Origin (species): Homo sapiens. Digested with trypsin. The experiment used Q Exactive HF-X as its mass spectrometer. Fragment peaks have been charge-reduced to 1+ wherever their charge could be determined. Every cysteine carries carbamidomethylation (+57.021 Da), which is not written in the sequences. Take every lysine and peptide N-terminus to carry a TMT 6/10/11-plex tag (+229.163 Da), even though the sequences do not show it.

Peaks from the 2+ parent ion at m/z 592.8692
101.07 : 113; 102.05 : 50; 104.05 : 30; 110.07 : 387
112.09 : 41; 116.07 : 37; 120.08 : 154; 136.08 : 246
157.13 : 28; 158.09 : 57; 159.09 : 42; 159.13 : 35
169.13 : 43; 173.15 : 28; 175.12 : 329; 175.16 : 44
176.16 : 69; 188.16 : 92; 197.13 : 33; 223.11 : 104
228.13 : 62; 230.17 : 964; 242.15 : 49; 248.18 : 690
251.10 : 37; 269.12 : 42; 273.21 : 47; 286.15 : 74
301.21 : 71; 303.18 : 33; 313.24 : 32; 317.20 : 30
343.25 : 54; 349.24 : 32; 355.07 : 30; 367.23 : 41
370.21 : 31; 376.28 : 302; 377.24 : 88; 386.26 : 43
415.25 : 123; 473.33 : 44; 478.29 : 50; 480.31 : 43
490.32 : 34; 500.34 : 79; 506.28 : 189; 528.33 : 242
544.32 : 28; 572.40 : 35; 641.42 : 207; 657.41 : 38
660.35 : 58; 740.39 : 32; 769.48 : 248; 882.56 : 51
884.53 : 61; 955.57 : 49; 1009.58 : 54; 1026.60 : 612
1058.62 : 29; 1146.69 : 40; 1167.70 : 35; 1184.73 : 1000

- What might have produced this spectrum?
  ANLLQIQR - 99%

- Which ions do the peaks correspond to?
  175.12 -> y1 | 303.18 -> y2 | 544.32 -> y4 | 657.41 -> y5 | 884.53 -> y7 | 301.21 -> b1 | 415.25 -> b2 | 528.33 -> b3 | 641.42 -> b4 | 769.48 -> b5 | 882.56 -> b6 | 158.09 -> y1-NH3 | 286.15 -> y2-NH3 | 377.24 -> y6-NH3^2+ | 273.21 -> a1 | 500.34 -> a3 | 1184.73 -> precursor | 370.21 -> int. QIQ | 101.07 -> immonium Q | 112.09 -> immonium R-NH3 | 230.17 -> tag ion

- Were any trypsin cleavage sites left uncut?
  Count: 0.

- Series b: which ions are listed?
  b1, b2, b3, b4, b5 and b6.